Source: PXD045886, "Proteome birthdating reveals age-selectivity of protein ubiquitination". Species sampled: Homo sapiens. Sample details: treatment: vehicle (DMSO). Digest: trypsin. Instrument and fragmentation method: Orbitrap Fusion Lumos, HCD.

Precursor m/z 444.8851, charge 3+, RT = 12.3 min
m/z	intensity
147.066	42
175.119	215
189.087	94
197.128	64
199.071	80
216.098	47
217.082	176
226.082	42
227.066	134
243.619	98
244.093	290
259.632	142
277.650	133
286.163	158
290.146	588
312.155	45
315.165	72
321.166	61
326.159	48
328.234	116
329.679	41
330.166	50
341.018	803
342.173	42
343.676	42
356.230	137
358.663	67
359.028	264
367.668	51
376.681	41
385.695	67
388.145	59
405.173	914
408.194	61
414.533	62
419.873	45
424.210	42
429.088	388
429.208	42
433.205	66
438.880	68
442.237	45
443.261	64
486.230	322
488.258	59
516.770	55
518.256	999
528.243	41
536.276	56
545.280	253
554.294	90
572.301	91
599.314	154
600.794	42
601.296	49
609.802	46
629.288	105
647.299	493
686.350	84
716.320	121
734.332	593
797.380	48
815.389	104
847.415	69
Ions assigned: 175.119 y1, 189.087 internal SE-CO, 199.071 internal SE-H2O, 216.098 a2, 217.082 internal SE, 226.082 b2-H2O, 227.066 b2-NH3, 243.619 b3^2, 244.093 b2, 259.632 y4^2, 290.146 y2, 312.155 internal LSE-H2O, 328.234 internal K(+114.04)L-CO, 330.166 internal LSE, 343.676 b5^2, 356.230 internal K(+114.04)L, 358.663 y6-H2O^2, 367.668 y6^2, 388.145 y3-NH3, 405.173 y3, 408.194 b6^2, 424.210 y7^2, 438.880 p-H2O^3, 443.261 internal K(+114.04)LS, 486.230 b3, 518.256 y4, 536.276 y8-H2O^2, 545.280 y8^2, 572.301 internal K(+114.04)LSE, 599.314 b4, 600.794 y9-NH3^2, 601.296 y9-NH3^2 iso1, 629.288 y5-H2O, 647.299 y5, 686.350 b5, 716.320 y6-H2O, 734.332 y6, 797.380 b6-H2O, 815.389 b6, 847.415 y7
Suggested sequence: DQK(+114.04)LSELDDR - 0.99
Mods: a diglycine remnant of ubiquitin on K3
Chemical formula: C53H89N17O23
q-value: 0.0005
Neutral mass: 1331.633 Da